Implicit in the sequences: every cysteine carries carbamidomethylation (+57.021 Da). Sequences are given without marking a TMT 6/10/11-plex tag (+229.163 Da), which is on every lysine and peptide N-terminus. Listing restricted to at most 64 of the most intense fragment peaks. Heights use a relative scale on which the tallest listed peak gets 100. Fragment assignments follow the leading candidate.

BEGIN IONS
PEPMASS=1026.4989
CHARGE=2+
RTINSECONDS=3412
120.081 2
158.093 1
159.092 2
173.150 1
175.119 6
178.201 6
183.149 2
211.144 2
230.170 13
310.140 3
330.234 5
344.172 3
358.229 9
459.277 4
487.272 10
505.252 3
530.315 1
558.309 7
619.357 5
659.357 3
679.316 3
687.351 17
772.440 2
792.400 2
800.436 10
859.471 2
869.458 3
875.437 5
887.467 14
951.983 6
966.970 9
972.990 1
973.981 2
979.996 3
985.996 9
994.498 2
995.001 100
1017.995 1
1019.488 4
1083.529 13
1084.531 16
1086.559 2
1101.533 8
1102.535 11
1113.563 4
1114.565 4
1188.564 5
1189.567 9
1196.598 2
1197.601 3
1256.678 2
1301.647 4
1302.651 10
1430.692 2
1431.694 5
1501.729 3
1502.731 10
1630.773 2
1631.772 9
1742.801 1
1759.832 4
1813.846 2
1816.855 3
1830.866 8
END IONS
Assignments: 175.12 [y1]; 505.25 [y4]; 679.32 [y6]; 792.40 [y7]; 358.23 [b1]; 487.27 [b2]; 558.31 [b3]; 687.35 [b4]; 800.44 [b5]; 887.47 [b6]; 1113.56 [b8]; 158.09 [y1-NH3]; 344.17 [y2-NH3]; 875.44 [y8-CH4SO]; 1101.53 [y10-CH4SO]; 1188.56 [y11-CH4SO]; 1301.65 [y12-CH4SO]; 1430.69 [y13-CH4SO]; 1501.73 [y14-CH4SO]; 1630.77 [y15-CH4SO]; 869.46 [b6-H2O]; 1196.60 [b9-CH4SO]; 330.23 [a1]; 459.28 [a2]; 530.32 [a3]; 659.36 [a4]; 772.44 [a5]; 859.47 [a6]; 994.50 [prec-CH4SO++]; 1018.00 [prec-NH3++]; 159.09 [imm W]; 230.17 [intact tag]; 1114.57 [b8 isotope]; 1197.60 [b9-CH4SO isotope]
Proposed peptide: QEAELSPEM[Oxidation]ISSGSWR (secure, 99%)
PTMs: oxidation on M9
Chemical formula: C84[13C]4H139N22[15N]O31S
Calculated monoisotopic mass: 2050.9833 Da
Bonds covered: 11 of 15
From protein: Phenylalanine--tRNA ligase alpha subunit (Farsa, Q8C0C7)
Protein's organism: Mus musculus
Neutral mass: 2050.983 Da
Residues whose order the peaks leave open: P7-E8, G13-W15

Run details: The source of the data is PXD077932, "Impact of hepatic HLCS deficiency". Organism: Mus musculus. Recorded for this sample: run type: fraction series; material: liver; genotype: Hlcs floxed; time: 24 h fasted; tmt mix: eGFP-injected control and iCre-injected Hlcs liver knockout; fraction: 23. Cleavage enzyme: trypsin. Acquisition details: instrument Orbitrap Fusion Lumos, fragmentation HCD.